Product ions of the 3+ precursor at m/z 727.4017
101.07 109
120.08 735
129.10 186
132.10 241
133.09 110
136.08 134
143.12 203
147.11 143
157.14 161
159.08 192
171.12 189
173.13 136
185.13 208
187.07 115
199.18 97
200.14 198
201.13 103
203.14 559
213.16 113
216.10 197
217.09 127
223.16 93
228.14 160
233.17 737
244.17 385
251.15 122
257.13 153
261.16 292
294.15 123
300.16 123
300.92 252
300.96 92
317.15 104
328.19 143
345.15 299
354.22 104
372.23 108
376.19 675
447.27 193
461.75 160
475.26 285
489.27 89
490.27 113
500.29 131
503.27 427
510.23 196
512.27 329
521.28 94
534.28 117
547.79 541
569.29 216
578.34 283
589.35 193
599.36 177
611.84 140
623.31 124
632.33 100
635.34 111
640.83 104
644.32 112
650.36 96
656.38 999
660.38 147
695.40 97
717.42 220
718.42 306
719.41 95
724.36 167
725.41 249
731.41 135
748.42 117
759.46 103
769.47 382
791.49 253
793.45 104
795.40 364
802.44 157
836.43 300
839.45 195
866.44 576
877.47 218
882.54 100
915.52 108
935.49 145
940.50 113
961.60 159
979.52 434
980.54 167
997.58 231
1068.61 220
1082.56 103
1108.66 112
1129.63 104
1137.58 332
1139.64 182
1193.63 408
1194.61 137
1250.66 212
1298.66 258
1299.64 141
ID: HIIDVFNTTAADLLGVQQPK 0.99
Modifications: none | Formula: C98H158N26O30 | Monoisotopic mass: 2179.1637 Da | Error: +9.0 ppm | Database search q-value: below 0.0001
Ion assignments:
101.07  imm. Q
120.08  imm. F
129.10  y1-H2O
147.11  y1
223.16  a2
244.17  y2
251.15  b2
300.16  int ADL
317.15  int NTT
328.19  int IDV
354.22  y3-H2O
372.23  y3
461.75  b8-H2O^2
475.26  int IDVF
500.29  y4
512.27  b9-H2O^2
521.28  b9^2
547.79  b10-H2O^2
578.34  b5
599.36  y5
611.84  y12-H2O^2
640.83  b12-H2O^2
656.38  y6
719.41  y14-H2O^2
725.41  b6
769.47  y7
839.45  b7
882.54  y8
940.50  b8
980.54  y9-NH3
997.58  y9
1068.61  y10
1139.64  y11
1298.66  b12

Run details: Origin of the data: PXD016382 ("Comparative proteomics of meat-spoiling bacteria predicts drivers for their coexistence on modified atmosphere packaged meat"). The proteins underwent trypsin digestion. The fragmentation method was HCD, and the measurements were made on Q Exactive HF-X.